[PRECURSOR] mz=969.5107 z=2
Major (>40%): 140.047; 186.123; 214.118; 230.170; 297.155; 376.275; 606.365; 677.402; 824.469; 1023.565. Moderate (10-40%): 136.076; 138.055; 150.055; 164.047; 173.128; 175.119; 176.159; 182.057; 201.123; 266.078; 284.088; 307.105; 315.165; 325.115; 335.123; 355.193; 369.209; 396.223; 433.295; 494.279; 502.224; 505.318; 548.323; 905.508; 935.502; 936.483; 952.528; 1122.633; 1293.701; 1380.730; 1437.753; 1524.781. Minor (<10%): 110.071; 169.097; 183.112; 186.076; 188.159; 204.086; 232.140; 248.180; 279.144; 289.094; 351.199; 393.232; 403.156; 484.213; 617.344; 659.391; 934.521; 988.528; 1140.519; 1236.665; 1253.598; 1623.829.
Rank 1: NVTVSGSGNVAQFATEK[TMT6plex]
Probability: 0.99
Modifications: a TMT 6/10/11-plex tag on K17
Calculated mass: 1937.0057 Da
Error: +0.6 ppm
Matched intensity: 61%
Backbone bonds with an ion: 15 of 16
Taxon: Nematostella vectensis
Neutral mass: 1937.007 Da
Residues the ladder does not order: N1-V2
Fragment matches:
y1: 376.28
y2: 505.32
y3: 606.37
y4: 677.40
y5: 824.47
y6: 952.53
y7: 1023.57
y8: 1122.63
y9: 1236.67
y10: 1293.70
y11: 1380.73
y12: 1437.75
y13: 1524.78
b2: 214.12
b3: 315.17
y4-H2O: 659.39
y6-H2O: 934.52
y6-NH3: 935.50
b3-H2O: 297.16
b4-H2O: 396.22
a2: 186.12
internal VT-CO: 173.13
internal VT-H2O: 183.11
internal VT: 201.12
tag ion: 230.17

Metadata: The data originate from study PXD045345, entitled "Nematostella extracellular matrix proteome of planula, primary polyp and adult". The sample derives from Nematostella vectensis. Conditions of this sample: material: decellularized mesoglea (extracellular matrix). Proteolytic enzyme: trypsin. The spectra were recorded on Q Exactive.